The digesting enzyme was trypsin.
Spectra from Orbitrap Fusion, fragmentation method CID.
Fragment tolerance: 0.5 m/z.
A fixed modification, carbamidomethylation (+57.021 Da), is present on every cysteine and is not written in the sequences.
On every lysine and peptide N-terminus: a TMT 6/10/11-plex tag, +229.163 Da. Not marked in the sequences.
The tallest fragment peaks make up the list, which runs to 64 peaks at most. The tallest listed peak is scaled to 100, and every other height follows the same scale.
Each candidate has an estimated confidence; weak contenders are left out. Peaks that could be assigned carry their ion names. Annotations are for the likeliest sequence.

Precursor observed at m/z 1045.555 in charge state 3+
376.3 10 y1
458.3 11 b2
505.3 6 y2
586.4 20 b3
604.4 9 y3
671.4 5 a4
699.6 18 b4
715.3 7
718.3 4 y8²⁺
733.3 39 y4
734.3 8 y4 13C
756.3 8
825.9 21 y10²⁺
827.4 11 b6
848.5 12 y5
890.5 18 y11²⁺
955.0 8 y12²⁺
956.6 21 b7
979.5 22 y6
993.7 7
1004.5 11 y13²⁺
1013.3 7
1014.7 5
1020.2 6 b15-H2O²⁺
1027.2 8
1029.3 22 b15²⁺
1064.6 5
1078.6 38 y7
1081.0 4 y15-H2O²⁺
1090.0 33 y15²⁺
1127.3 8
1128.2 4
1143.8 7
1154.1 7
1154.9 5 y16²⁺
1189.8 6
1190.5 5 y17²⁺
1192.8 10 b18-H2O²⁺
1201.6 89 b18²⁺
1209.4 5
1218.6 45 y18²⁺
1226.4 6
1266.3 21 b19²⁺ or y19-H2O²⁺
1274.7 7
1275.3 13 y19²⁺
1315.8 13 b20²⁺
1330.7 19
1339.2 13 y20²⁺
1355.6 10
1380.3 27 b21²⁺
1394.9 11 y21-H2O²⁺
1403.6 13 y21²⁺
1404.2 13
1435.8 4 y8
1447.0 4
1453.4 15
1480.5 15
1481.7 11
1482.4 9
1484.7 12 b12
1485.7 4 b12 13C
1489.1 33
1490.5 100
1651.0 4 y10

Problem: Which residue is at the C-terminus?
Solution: That is lysine (K).

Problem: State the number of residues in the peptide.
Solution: It contains 22 residues.

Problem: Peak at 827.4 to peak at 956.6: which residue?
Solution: The match is glutamate (E): gap 129.2, residue mass 129.0.

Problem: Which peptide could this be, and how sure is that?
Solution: VEQLGAEGNVEESQKVMDEVEK [99%]

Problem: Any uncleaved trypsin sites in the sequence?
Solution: 1 skipped, after K15.

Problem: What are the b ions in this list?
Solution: b2, b3, b4, b6, b7, b12, b15, b18, b20 and b21.

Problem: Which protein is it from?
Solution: Putative RNA-binding protein Luc7-like 2 (LUC7L2, Q9Y383), residues 140 to 161.

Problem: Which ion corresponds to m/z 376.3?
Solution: m/z 376.3 is identified as y1, representing the last residue (K), charge 1+.